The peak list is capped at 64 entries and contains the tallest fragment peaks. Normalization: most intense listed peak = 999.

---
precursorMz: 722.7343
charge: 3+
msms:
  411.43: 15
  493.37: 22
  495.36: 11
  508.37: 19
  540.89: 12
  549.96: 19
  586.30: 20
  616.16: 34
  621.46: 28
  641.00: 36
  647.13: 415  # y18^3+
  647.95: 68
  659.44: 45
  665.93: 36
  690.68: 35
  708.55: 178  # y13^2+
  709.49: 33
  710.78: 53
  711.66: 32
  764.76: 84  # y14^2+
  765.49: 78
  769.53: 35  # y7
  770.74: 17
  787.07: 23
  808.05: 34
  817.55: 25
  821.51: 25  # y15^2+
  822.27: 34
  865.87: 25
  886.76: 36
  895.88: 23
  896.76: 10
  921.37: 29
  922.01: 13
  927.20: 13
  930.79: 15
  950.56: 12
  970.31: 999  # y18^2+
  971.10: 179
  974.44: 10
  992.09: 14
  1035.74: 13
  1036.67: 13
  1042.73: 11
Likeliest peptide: QVPAEILPSPQK[Label:13C(6)15N(2)]TPEVTASR[Label:13C(6)15N(4)] - fairly confident, 90%
Mods: a heavy SILAC label on K12 and a heavy SILAC label on R20
Molecular formula: C82[13C]12H158N20[15N]6O31
Error: -0.0 ppm
Matched intensity: 60%
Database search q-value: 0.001
Protein: Nascent polypeptide-associated complex subunit alpha, muscle-specific form (Naca, P70670)
Taxon: Mus musculus
Measured neutral mass: 2165.181 Da
Order not shown by the fragments: Q1-V2, P3-E5, P8-T13, P14-R20

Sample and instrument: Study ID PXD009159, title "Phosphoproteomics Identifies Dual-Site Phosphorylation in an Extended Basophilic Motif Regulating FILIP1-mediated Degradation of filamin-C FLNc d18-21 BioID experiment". The sample was prepared from Mus musculus. Sample details: strain: C2; material: myotubes; treatment: electrical pulse stimulation 4 h; time: differentiation day 4; extract: streptavidin pull-down of biotinylated proteins; mixed conditions: BirA* control, BirA*-FLNc d18-21 with biotin, BirA*-FLNc d18-21 without biotin. The proteins were cleaved with trypsin. Acquisition instrument: LTQ Orbitrap Elite. The fragment scans are low resolution (about ±0.5 m/z).